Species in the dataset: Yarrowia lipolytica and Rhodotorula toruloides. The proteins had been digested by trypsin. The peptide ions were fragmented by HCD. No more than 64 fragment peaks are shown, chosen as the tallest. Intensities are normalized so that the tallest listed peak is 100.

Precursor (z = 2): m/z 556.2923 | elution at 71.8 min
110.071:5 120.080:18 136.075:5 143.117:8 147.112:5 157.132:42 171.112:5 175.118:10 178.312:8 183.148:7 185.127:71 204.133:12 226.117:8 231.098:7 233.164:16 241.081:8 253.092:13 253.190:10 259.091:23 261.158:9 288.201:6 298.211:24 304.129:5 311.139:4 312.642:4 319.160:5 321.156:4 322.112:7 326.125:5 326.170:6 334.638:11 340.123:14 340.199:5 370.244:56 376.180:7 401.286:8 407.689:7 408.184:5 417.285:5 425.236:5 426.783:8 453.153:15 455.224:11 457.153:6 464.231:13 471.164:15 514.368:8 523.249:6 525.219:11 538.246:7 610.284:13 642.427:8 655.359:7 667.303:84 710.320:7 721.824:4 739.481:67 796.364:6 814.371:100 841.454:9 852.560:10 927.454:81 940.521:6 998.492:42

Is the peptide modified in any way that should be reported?
No, none.

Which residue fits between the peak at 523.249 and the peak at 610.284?
Gap: 87.035 | Match: serine (S) | Residue mass: 87.032

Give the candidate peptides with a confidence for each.
IALFGSFGDGK
Estimated confidence: 99%
Alternative assignments: nothing close

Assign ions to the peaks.
immonium F at 120.08, y_1 at 147.11, a_2 at 157.13, b_2 at 185.13, y_2 at 204.13, internal LF-CO at 233.16, internal LF at 261.16, b_3 at 298.21, y_3 at 319.16, y_4 at 376.18, y_8(2+) at 407.69, y_9-H2O(2+) at 455.22, y_9(2+) at 464.23, y_5 at 523.25, y_6 at 610.28, y_7 at 667.30, y_8-H2O at 796.36, y_8 at 814.37, y_9 at 927.45, y_10 at 998.49

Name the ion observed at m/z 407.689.
That's y_8(2+) at m/z 407.689, in other words the last 8 residues (FGSFGDGK), charge 2+.

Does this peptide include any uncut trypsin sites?
The peptide contains none.

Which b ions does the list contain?
b2 and b3.

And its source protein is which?
RHTO0S02e12222g1_1 (RHTO0S_02e12222g, A0A061AI31, Rhodotorula toruloides), residues 107 to 117; the same sequence is also encoded elsewhere (other genes: 2).